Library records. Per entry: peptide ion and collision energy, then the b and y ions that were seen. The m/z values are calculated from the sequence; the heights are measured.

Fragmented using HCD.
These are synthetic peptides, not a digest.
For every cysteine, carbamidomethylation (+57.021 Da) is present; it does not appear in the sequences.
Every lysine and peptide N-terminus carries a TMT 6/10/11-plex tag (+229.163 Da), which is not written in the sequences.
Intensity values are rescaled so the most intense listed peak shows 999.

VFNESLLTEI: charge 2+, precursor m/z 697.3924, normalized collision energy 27
261.145;180 = y2
362.192;250 = y3
806.425;470 = b5
919.509;999 = b6
1032.593;609 = b7
1133.640;220 = b8

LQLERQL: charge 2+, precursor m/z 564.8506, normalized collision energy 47
132.102;90 = y1
260.160;60 = y2
343.254;549 = b1
416.262;190 = y3
435.274;100 = b5++
471.313;999 = b2
499.303;20 = b6++
545.304;100 = y4
584.397;330 = b3
658.388;50 = y5
713.440;210 = b4
786.447;90 = y6
869.541;20 = b5

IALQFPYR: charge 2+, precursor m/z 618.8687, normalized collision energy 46
175.119;999 = y1
338.182;20 = y2
343.254;430 = b1
414.291;749 = b2
435.235;200 = y3
527.375;599 = b3
582.303;90 = y4
655.434;490 = b4
710.362;40 = y5
802.502;70 = b5
823.446;40 = y6
894.483;120 = y7

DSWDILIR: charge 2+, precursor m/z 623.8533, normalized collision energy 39
175.119;529 = y1
288.203;60 = y2
345.197;190 = b1
401.287;60 = y3
432.229;100 = b2
514.371;739 = y4
618.308;60 = b3
629.398;40 = y5
733.335;999 = b4
815.477;40 = y6
846.419;470 = b5
902.509;260 = y7
959.504;280 = b6
1072.588;60 = b7

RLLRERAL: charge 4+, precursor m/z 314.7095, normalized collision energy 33
132.102;318 = y1
193.639;670 = b1++
203.139;99 = y2
250.181;187 = b2++
256.852;252 = b4+++
299.866;285 = b5+++
306.723;176 = b3++
322.696;615 = y5++
351.900;198 = b6+++
359.240;252 = y3
375.579;165 = b7+++
379.238;999 = y6++
384.774;55 = b4++
435.780;406 = y7++
449.295;626 = b5++
488.283;362 = y4
612.439;44 = b3

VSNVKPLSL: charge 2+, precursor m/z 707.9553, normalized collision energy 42
132.102;20 = y1
219.134;100 = y2
329.239;889 = b1
332.218;30 = y3
416.271;380 = b2
429.271;140 = y4
493.824;999 = b5++
530.314;899 = b3
542.350;120 = b6++
598.892;180 = b7++
629.382;609 = b4
642.408;110 = b8++
786.529;250 = y5
885.597;40 = y6
986.640;30 = b5
999.640;20 = y7
1086.672;110 = y8

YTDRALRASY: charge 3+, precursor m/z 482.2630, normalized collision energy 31
182.081;270 = y1
269.113;120 = y2
383.208;220 = b4++
393.234;120 = b1
418.741;999 = y7++
475.269;120 = b6++
476.254;390 = y8++
494.281;100 = b2
496.251;80 = y4
526.778;70 = y9++
588.838;20 = b8++
609.308;559 = b3
680.373;210 = y6

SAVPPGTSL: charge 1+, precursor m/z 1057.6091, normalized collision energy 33
317.202;50 = b1
388.239;360 = b2
474.256;110 = y5
487.308;769 = b3
571.309;999 = y6
584.361;40 = b4
670.377;10 = y7
738.435;10 = b6
839.482;20 = b7

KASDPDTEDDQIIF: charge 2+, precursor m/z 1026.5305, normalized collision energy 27
279.170;30 = y2
587.329;10 = b7++
587.428;20 = b1
651.851;40 = b8++
658.465;10 = b2
709.364;140 = b9++
745.497;10 = b3
766.878;360 = b10++
830.907;999 = b11++
860.524;250 = b4
887.449;669 = b12++
943.991;260 = b13++
1072.604;30 = b6
1192.537;20 = y10

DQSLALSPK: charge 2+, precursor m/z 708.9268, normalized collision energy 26
345.197;340 = b1
376.276;110 = y1
473.256;190 = b2
473.328;999 = y2
560.288;140 = b3
560.361;500 = y3
673.372;250 = b4
673.445;160 = y4
744.409;390 = b5
857.493;500 = b6
944.525;579 = b7
1072.656;170 = y8

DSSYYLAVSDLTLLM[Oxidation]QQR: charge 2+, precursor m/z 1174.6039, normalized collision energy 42
175.119;430 = y1
303.178;120 = y2
345.197;729 = b1
431.236;220 = y3
432.229;450 = b2
519.261;799 = b3
682.325;989 = b4
845.388;999 = b5
958.472;539 = b6
1029.509;460 = b7
1128.578;140 = b8
1215.609;20 = b9
1330.636;70 = b10